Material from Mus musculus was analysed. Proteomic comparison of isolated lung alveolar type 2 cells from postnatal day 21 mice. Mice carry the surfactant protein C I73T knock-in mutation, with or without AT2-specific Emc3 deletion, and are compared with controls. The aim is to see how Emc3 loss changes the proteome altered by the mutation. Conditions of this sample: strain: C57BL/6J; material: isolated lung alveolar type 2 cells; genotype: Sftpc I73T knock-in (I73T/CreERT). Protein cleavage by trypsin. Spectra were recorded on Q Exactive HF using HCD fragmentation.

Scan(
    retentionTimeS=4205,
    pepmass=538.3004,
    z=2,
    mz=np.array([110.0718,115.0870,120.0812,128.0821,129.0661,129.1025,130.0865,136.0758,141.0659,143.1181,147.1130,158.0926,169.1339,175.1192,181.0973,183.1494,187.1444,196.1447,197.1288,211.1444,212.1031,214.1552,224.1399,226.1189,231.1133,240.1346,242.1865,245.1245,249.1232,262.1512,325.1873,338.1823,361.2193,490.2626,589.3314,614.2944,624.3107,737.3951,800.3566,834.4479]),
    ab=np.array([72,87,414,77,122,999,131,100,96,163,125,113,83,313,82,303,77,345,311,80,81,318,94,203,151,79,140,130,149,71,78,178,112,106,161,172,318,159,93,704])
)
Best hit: QLPITNFSR - very strong, 99%
Formula: C48H78N14O14; Matched intensity: 35%; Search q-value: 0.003; Protein match: Filamin-A (Flna, Q8BTM8); Protein's organism: Mus musculus; Measured neutral mass: 1074.586 Da; Residues whose order the peaks leave open: Q1-L2, T5-F7
Peaks accounted for: imm(F) at 120.0812 | y1-NH3 at 158.0926 | y1 at 175.1192 | a2 at 214.1552 | b2-H2O at 224.1399 | y2-NH3 at 245.1245 | y2 at 262.1512 | y5 at 624.3107 | y6 at 737.3951 | y7 at 834.4479